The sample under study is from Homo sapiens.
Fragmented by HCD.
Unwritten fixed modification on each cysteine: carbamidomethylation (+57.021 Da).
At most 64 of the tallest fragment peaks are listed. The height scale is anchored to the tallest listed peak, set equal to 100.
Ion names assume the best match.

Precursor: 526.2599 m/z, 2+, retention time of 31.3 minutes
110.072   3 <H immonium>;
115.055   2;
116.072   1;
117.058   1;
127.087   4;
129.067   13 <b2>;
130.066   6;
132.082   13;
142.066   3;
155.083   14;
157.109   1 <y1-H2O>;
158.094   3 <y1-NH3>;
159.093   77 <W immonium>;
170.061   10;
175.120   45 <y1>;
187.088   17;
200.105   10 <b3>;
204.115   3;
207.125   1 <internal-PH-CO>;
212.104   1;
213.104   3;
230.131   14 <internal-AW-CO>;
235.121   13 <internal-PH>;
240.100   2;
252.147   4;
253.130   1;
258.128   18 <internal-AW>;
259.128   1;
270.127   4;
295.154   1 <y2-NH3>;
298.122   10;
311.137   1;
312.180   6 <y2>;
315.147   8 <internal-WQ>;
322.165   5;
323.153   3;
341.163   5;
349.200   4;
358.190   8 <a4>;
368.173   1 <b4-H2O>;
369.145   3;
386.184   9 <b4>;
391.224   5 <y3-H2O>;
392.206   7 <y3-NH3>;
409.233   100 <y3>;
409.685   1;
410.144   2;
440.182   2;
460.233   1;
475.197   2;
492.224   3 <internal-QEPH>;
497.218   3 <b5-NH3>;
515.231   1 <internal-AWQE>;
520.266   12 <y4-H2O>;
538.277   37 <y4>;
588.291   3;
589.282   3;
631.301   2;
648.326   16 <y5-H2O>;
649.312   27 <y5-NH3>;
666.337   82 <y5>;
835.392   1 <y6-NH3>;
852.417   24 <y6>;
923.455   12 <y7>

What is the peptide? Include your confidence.
GAAWQEPHR [high, 99%]

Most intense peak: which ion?
Identity of m/z 409.233: y3 - the last 3 residues (PHR), charge 1+.

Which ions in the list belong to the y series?
y1, y2, y3, y4, y5, y6 and y7.

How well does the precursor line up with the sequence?
Compared with the calculated m/z (526.2570), the error amounts to +5.4 ppm.

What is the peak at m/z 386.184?
What appears at m/z 386.184 is b4, namely the first 4 residues (GAAW), charge 1+.